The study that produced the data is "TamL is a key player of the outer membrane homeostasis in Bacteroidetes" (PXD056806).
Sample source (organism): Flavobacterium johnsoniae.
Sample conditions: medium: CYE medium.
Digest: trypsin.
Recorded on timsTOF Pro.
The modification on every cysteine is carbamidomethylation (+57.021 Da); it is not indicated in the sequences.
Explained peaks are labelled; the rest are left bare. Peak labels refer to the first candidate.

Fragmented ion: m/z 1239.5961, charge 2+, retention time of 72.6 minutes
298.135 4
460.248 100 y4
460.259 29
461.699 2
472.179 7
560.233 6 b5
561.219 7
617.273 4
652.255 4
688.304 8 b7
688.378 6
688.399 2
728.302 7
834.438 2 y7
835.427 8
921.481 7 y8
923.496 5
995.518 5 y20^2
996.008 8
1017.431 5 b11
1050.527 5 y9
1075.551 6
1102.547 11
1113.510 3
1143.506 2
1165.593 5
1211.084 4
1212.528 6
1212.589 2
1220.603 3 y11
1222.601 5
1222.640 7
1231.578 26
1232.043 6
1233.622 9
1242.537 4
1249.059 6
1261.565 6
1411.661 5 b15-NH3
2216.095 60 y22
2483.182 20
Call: FDPEAGAGTGNLQGIESFNIPSTR
Match probability: 90%
Not ruled out: none found
Chemical formula: C107H164N30O38; Precursor error: -1.9 ppm; Bonds covered: 10 of 23; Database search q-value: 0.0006; Protein match: SusC-like TonB-dependent receptor (Fjoh_2043, A5FI95); Protein's organism: Flavobacterium johnsoniae; Peptide ends: one end was not made by the enzyme